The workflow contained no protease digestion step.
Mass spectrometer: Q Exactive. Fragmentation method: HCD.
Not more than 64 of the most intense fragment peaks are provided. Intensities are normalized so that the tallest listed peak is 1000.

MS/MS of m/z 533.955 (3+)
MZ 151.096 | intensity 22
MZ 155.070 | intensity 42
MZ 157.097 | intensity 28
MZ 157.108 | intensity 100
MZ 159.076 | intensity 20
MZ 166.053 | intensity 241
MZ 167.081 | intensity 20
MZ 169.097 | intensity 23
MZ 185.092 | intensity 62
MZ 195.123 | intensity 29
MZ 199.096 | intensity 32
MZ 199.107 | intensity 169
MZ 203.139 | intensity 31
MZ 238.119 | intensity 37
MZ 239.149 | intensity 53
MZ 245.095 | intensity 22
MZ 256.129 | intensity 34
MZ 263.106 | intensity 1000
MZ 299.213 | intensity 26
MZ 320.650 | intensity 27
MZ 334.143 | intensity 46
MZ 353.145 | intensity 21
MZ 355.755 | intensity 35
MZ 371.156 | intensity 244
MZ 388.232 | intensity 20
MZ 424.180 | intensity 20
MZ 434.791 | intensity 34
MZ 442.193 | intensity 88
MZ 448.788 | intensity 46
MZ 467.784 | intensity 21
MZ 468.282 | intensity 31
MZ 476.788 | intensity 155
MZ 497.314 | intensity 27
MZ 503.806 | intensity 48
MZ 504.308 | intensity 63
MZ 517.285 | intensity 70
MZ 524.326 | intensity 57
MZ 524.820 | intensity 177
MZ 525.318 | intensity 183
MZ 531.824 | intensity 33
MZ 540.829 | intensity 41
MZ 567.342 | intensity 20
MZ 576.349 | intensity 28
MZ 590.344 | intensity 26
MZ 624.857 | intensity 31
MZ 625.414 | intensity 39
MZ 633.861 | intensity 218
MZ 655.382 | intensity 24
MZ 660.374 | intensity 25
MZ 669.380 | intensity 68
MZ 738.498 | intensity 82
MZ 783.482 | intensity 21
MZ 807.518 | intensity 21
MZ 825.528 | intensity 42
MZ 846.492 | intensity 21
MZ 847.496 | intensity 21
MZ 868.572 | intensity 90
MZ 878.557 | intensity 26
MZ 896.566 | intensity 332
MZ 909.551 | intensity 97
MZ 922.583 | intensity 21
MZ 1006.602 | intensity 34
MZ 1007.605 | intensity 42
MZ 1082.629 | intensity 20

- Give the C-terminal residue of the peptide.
  M = methionine.

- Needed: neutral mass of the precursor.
  Computed: 1598.843 Da. Method: (m/z − 1.00728) × 3.

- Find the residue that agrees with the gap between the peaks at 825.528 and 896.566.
  Peak-to-peak difference 71.038; matches alanine (A), residue mass 71.037.

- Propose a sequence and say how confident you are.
  1) GAKRVIISAPSADAPM[Oxidation] (prob. 0.99)

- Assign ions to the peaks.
    166.053 y1
  263.106 y2
  334.143 y3
  625.414 b6
  738.498 b7
  825.528 b8
  896.566 b9
  448.788 b9 2+
  497.314 b10 2+
  540.829 b11 2+
  576.349 b12 2+
  633.861 b13 2+
  669.380 b14 2+
  199.107 y2-CH4SO
  245.095 y2-H2O
  239.149 b3-H2O
  807.518 b8-H2O
  878.557 b9-H2O
  531.824 b11-H2O 2+
  567.342 b12-H2O 2+
  624.857 b13-H2O 2+
  660.374 b14-H2O 2+
  868.572 a9
  157.097 internal-PS-CO
  159.076 internal-SA
  167.081 internal-PS-H2O
  169.097 internal-AP
  185.092 internal-PS
  238.119 internal-SAP-H2O
  256.129 internal-SAP
  371.156 internal-PSAD
  442.193 internal-PSADA

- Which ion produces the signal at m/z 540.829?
  m/z 540.829, ion b11 2+, the first 11 residues (GAKRVIISAPS), charge 2+.